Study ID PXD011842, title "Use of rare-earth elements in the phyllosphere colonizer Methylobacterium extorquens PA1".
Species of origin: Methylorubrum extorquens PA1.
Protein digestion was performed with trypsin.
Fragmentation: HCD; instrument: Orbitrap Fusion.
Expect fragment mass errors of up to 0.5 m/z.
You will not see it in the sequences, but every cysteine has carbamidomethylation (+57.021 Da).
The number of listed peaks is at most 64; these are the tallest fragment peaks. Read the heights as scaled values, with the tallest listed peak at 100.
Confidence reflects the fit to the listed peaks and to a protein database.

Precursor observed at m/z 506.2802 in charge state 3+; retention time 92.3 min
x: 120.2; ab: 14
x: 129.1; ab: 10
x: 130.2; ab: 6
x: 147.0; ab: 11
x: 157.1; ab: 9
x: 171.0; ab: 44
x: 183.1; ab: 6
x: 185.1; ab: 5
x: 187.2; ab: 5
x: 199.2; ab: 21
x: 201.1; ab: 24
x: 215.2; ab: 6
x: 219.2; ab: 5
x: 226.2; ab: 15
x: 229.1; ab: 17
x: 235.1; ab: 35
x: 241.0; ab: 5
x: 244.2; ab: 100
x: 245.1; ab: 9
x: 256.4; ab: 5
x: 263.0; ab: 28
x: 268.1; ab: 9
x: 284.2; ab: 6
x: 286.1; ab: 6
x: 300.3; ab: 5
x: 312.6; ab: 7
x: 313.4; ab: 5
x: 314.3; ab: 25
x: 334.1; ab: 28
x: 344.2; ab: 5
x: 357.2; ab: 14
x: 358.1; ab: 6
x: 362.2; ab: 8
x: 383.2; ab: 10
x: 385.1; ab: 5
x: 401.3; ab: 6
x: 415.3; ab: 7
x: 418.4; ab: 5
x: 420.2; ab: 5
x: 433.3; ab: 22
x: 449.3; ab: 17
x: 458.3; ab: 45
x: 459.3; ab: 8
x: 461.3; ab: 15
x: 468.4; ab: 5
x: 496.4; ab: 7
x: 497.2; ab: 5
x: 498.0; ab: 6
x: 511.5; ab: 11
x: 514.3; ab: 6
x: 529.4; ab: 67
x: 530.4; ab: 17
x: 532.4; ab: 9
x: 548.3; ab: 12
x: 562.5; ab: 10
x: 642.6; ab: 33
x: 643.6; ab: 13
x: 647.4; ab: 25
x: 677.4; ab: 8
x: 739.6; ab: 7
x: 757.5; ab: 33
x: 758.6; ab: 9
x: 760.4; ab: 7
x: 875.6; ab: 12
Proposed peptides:
* VVDFADLDLATLPK - secure, 99%
PTMs: none
Elemental formula: C70H113N15O22
Calculated monoisotopic mass: 1515.8185 Da
Precursor error: +0.2 ppm
Labelled peaks:
- 120.2: imm F
- 129.1: y1-H2O
- 147.0: y1
- 171.0: a2
- 199.2: b2
- 226.2: y2-H2O
- 244.2: y2
- 314.3: b3
- 357.2: y3
- 433.3: a4
- 458.3: y4
- 459.3: y4 13C
- 461.3: b4
- 511.5: y5-H2O
- 514.3: b5-H2O
- 529.4: y5
- 532.4: b5
- 642.6: y6
- 643.6: y6 13C
- 647.4: b6
- 757.5: y7
- 758.6: y7 13C
- 760.4: b7
- 875.6: b8